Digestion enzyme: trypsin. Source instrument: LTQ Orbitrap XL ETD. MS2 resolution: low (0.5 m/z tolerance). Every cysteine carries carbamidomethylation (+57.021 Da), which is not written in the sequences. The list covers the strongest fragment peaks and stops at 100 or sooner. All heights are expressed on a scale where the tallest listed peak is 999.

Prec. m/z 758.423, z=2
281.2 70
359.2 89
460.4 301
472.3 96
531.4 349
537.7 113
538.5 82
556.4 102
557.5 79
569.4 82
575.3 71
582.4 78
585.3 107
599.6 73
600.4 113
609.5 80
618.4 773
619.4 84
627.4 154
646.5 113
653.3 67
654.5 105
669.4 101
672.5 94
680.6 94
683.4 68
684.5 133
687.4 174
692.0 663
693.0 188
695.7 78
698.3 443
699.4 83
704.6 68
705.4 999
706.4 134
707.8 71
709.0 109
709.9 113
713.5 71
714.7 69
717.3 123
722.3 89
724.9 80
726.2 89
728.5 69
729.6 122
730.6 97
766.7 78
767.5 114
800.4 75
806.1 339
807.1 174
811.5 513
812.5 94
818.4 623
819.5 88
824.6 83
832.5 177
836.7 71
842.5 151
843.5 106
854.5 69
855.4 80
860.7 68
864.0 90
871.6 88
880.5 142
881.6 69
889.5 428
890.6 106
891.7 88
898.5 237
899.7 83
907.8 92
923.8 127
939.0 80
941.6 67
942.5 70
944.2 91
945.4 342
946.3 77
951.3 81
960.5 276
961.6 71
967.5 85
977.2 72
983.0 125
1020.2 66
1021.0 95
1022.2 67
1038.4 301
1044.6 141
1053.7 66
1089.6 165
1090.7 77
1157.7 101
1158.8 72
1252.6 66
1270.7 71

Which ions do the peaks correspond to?
y3 = 359.2, y4 = 460.4, y5 = 531.4, y6 = 618.4, y7 = 705.4, y8 = 818.4, y9 = 889.5, y10 = 960.5, y11 = 1089.6, b5 = 556.4, b6 = 627.4, b7 = 698.3, b8 = 811.5, b9 = 898.5, b12 = 1157.7, b13 = 1270.7, y6-H2O = 600.4, y7-H2O = 687.4, y8-H2O = 800.4, y10-H2O = 942.5, b6-H2O = 609.5, b9-H2O = 880.5, b10-H2O = 967.5, b13-H2O = 1252.6, y6 M+1 = 619.4, b7 M+1 = 699.4, y7 M+1 = 706.4, b8 M+1 = 812.5, y8 M+1 = 819.5, b9-H2O M+1 = 881.6, y9 M+1 = 890.6, b9 M+1 = 899.7, y10 M+1 = 961.6, y11 M+1 = 1090.7, b12 M+1 = 1158.8

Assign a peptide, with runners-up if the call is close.
  LAELEAALSSATLAR (near certain, 99%)

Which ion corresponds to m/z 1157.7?
The identity of the m/z 1157.7 peak is b12: the first 12 residues (LAELEAALSSAT), charge 1+.

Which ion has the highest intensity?
Assignment for m/z 705.4: y7, i.e. the last 7 residues (SSATLAR), charge 1+.

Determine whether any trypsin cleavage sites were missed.
None were missed.

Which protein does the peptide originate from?
Uncharacterized protein (TCDM_05596, V5DEL8), residues 436 to 450.